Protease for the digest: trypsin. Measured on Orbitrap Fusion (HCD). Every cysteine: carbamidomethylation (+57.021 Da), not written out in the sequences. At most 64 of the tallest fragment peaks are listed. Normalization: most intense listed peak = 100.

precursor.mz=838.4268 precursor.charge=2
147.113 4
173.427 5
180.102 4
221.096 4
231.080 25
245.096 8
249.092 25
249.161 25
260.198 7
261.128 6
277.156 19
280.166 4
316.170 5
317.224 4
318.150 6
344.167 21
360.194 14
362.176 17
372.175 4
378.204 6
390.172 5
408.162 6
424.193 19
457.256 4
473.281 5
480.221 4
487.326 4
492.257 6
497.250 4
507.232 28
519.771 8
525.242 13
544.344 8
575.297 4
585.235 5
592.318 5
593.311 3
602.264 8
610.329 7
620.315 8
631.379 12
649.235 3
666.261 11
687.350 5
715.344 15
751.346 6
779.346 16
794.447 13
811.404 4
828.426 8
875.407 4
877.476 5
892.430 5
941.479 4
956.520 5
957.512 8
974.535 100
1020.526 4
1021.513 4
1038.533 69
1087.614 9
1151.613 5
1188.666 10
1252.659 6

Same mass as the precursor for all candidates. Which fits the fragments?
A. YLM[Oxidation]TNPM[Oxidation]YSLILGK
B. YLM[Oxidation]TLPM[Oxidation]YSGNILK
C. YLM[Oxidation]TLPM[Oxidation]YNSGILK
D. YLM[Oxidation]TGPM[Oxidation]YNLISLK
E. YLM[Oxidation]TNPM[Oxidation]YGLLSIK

Chosen: B (YLM[Oxidation]TLPM[Oxidation]YSGNILK). A count of matched b and y ions gives 7 for A, 14 for B, 12 for C, 7 for D and 7 for E.

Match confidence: near certain, 99%
Marked peaks:
147.113 → y1
249.161 → a2
260.198 → y2
277.156 → b2
344.167 → int(LM[Oxidation]T-H2O)
360.194 → b3-CH4SO
362.176 → int(LM[Oxidation]T)
408.162 → int(PM[Oxidation]Y)
424.193 → b3
487.326 → y4
507.232 → b4-H2O
519.771 → y9²⁺
525.242 → b4
544.344 → y5
620.315 → b5-H2O
631.379 → y6
666.261 → int(PM[Oxidation]YSGN)
794.447 → y7
877.476 → y8-CH4SO
941.479 → y8
974.535 → y9-CH4SO
1020.526 → y9-H2O
1021.513 → y9-NH3
1038.533 → y9
1087.614 → y10-CH4SO
1151.613 → y10
1188.666 → y11-CH4SO
1252.659 → y11